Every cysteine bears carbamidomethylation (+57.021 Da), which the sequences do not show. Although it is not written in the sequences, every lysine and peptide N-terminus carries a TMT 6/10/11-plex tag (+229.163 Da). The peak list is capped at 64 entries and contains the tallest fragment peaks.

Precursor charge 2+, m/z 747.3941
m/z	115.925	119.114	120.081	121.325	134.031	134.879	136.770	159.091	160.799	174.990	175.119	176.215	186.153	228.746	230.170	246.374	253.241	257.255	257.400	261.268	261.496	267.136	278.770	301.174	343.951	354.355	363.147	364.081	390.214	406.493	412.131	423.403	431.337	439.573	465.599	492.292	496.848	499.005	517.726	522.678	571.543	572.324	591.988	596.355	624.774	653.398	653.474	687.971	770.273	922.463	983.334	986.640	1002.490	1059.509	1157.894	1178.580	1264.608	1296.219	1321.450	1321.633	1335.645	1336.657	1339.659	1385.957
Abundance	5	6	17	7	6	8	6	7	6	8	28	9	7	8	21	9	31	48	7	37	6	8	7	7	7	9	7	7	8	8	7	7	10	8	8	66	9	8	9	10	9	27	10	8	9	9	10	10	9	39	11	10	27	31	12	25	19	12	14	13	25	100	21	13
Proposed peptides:
  LNDVSEDGFIR (fairly confident, 90%)
PTMs: only the fixed ones
Formula: C62[13C]4H105N16[15N]O22
Theoretical neutral mass: 1492.7725 Da
Precursor error: +0.8 ppm
Explained intensity: 27%
Bonds covered: 4 of 10
Protein: Calmodulin (MGAL_10B047774, A0A8B6HRY0)
Organism: Mytilus galloprovincialis
Order not fixed by the main ion series: L1-D3, V4-D7, F9-I10
Annotated peaks: 120.081 immonium F, 175.119 y1, 230.170 cleaved tag, 492.292 y4, 572.324 b3, 922.463 y8, 1002.490 b7, 1059.509 b8

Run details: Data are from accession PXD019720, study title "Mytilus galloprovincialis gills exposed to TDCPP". Origin (species): Mytilus galloprovincialis. The sample: run type: fraction series; material: gills; mixed conditions: control, solvent control (acetone) and TDCPP 10 µg/L at 7 and 28 days; extract: high pH reversed-phase peptide fraction; fraction: fraction 2. Digestion: trypsin. Analysis was carried out on LTQ Orbitrap Elite.